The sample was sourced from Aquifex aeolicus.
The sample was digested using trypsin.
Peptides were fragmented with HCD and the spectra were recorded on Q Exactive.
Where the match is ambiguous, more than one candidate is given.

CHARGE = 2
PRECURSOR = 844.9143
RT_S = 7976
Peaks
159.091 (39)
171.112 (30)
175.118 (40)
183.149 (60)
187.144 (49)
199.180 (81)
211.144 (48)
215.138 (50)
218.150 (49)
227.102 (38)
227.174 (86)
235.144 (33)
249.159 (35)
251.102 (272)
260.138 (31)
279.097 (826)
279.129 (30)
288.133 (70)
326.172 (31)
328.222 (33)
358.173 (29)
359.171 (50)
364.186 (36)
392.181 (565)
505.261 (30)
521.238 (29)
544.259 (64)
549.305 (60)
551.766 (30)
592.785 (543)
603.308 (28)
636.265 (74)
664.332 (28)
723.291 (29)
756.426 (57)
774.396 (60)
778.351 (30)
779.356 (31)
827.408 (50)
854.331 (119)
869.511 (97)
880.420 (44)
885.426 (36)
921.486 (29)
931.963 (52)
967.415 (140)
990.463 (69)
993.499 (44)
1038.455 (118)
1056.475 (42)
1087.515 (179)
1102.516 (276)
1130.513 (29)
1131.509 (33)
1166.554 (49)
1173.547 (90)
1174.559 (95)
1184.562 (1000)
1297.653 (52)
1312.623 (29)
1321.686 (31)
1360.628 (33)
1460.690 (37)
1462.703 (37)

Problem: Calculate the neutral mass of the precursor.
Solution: The m/z less the proton mass (1.00728), all multiplied by 2, is 1687.814 Da.

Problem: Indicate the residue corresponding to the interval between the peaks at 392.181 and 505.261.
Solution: Delta = 113.080; match: leucine or isoleucine (L/I) (residue mass 113.084).

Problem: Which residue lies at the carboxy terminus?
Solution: K, that is, lysine.

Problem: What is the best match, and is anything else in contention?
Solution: DYIIPPYYDSMIAK, 0.99

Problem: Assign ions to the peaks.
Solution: 218.15: y2; 549.31: y5; 664.33: y6; 990.46: y8; 1087.52: y9; 544.26: y9^2; 1184.56: y10; 592.79: y10^2; 1297.65: y11; 279.10: b2; 392.18: b3; 505.26: b4; 1166.55: y10-H2O; 251.10: a2; 364.19: a3; 183.15: internal IP-CO; 199.18: internal II-CO; 211.14: internal IP; 227.17: internal II; 358.17: internal PPY; 521.24: internal PPYY; 636.27: internal PPYYD

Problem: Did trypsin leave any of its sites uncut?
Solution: There are none.

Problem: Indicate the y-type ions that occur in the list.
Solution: y2, y5, y6, y8, y9, y10 and y11.